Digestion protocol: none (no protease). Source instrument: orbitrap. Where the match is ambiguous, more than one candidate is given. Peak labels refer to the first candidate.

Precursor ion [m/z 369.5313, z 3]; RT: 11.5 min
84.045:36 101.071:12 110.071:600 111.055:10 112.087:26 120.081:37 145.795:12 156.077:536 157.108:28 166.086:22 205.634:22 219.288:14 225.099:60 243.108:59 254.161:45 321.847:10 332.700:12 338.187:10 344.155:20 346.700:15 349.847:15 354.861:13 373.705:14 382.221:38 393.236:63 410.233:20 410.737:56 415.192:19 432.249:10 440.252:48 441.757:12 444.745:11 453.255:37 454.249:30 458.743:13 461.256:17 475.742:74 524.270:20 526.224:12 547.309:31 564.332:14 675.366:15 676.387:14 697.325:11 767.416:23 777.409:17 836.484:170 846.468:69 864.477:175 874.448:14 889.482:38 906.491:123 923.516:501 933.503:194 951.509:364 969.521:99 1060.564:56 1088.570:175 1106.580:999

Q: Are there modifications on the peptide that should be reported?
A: No, none to report.

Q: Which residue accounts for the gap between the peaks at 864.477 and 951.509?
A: Difference 87.032, in line with serine (S) (residue mass 87.032).

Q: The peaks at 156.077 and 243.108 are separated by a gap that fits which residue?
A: The step is 87.031; serine (S) has residue mass 87.032 and matches it.

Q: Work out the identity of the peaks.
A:
84.045,Imm-Q-NH3
101.071,Imm-Q
110.071,Imm-H
112.087,Imm-R-NH3
156.077,y1
205.634,b3^2
225.099,y2-H2O
243.108,y2
254.161,b2
338.187,b6-NH3^2
344.155,y3
346.700,b6^2
373.705,b7-NH3^2
382.221,b7^2
393.236,b3-NH3
415.192,y4
475.742,y9^2
526.224,y5-NH3
547.309,b5-NH3
564.332,b5
675.366,b6-NH3
697.325,y7
836.484,a8
846.468,b8-H2O
864.477,b8
923.516,a9
933.503,b9-H2O
951.509,b9
1106.580,precursor

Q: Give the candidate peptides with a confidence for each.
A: RPRPGQATSH (high)

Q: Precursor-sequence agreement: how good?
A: Compared with the calculated m/z (369.5320), the error amounts to -1.8 ppm.

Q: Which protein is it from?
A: Elongator complex protein 5 (ELP5, Q8TE02), residues 269 to 278.

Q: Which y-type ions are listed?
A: y1, y2, y3, y4, y7 and y9.

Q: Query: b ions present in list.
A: b2, b3, b5, b6, b7, b8 and b9.